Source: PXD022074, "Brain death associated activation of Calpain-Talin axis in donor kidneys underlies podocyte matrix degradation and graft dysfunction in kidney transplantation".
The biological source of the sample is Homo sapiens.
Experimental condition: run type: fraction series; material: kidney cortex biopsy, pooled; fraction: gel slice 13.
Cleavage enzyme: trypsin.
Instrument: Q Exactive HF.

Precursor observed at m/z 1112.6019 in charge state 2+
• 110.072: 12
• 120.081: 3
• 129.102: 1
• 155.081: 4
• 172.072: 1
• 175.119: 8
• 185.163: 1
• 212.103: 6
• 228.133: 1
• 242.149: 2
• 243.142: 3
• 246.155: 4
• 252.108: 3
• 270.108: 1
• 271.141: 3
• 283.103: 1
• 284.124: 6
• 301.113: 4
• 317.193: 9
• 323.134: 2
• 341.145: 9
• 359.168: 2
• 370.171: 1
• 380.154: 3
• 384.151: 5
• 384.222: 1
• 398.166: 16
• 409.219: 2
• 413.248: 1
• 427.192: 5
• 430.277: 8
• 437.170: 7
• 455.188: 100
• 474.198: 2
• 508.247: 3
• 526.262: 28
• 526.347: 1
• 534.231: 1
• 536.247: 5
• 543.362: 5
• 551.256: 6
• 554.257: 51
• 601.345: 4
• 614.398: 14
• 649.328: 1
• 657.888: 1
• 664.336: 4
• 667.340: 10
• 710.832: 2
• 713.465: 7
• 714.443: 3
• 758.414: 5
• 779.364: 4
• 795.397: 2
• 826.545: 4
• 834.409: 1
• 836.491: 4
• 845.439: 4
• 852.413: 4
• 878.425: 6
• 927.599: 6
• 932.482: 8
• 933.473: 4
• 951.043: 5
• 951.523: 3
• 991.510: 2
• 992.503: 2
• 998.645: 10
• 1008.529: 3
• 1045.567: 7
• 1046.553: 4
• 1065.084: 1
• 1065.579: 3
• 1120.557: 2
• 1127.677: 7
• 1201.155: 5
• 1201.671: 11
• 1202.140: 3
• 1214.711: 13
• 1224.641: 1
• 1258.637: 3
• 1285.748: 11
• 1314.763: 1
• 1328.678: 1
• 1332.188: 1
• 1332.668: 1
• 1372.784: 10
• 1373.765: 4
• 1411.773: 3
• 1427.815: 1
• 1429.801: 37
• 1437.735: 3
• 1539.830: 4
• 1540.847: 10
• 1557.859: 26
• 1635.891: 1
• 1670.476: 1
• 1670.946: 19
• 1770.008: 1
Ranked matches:
* [Delta:H(2)C(2)]-AGEGGGVIQGSASEATLVALLAAR | 90%
Modified residues: an acetaldehyde adduct on the N-terminus | Monoisotopic mass: 2223.1859 Da | Mass error: +1.5 ppm | Intensity explained: 70% | Bond coverage: 22 of 23 | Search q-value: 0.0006 | Species: Homo sapiens | Observed mass: 2223.189 Da | Residues the ladder does not order: A1-G2
Peak annotations:
455.188 → b6
554.257 → b7
1429.801 → y15
526.262 → a7
1557.859 → y16
1670.946 → y17
398.166 → b5
614.398 → y6
1214.711 → y12
1285.748 → y13
667.340 → b8
1372.784 → y14
998.645 → y10
341.145 → b4
317.193 → y3
175.119 → y1
430.277 → y4
713.465 → y7
1127.677 → y11
284.124 → b3
927.599 → y9
543.362 → y5
427.192 → a6
536.247 → b7-H2O
155.081 → b2
826.545 → y8
246.155 → y2
301.113 → GEGG internal
852.413 → b10
380.154 → b5-H2O
271.141 → GGGV internal
242.149 → IQ internal
323.134 → b4-H2O
795.397 → b9
172.072 → GGG internal
413.248 → y4-NH3
370.171 → a5
834.409 → b10-H2O
649.328 → b8-H2O
1770.008 → y18